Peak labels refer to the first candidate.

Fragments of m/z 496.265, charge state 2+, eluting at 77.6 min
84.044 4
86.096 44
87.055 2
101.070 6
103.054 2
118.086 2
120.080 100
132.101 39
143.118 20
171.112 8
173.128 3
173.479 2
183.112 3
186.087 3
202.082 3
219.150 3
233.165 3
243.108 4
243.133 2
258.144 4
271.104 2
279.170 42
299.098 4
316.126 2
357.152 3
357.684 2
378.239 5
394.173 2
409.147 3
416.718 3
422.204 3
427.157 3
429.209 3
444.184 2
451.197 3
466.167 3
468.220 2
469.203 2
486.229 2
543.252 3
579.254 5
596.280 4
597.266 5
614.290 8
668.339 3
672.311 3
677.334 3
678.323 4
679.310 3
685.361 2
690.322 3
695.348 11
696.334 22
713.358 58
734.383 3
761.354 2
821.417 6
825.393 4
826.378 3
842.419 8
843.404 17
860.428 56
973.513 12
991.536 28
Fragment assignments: 120.080 = imm(F); 713.358 = b8; 860.428 = b9; 86.096 = imm(L/I); 279.170 = y2; 132.101 = y1; 696.334 = b8-17; 143.118 = a2; 843.404 = b9-17; 695.348 = b8-18; 171.112 = b2; 614.290 = b7; 842.419 = b9-18; 101.070 = imm(Q); 821.417 = y8; 597.266 = b7-17; 378.239 = y3; 596.280 = b7-18; 243.108 = GGQ internal; 84.044 = imm(Q-17); 258.144 = b3; 186.087 = GQ internal; 357.152 = NGGQ internal; 429.209 = b5; 734.383 = y7; 202.082 = SN internal; 685.361 = a8; 87.055 = imm(N); 468.220 = b6-18; 469.203 = b6-17; 316.126 = SNGG internal; 486.229 = b6
Hits:
  GLSNGGQVFL, 99%
Molecular formula: C44H70N12O14
Theoretical neutral mass: 990.5134 Da
From protein: Peroxisomal ATPase PEX1 (PEX1, O43933)
Position in protein: 85-94
Taxon: Homo sapiens
Stretches of unproven order: G1-L2, N4-G5

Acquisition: The sample was obtained from Homo sapiens. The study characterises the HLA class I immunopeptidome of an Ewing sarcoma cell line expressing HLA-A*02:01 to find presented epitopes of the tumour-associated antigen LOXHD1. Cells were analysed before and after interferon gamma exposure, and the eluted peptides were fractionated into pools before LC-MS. Recorded for this sample: run type: fraction series; strain: SK-N-MC expressing HLA-A*02:01; material: cells; health: Ewing sarcoma; treatment: untreated; extract: HLA class I peptides (bb7.2 immunoprecipitation); fraction: 3. Measurement was carried out with no protease digestion. Data acquired on Orbitrap Fusion.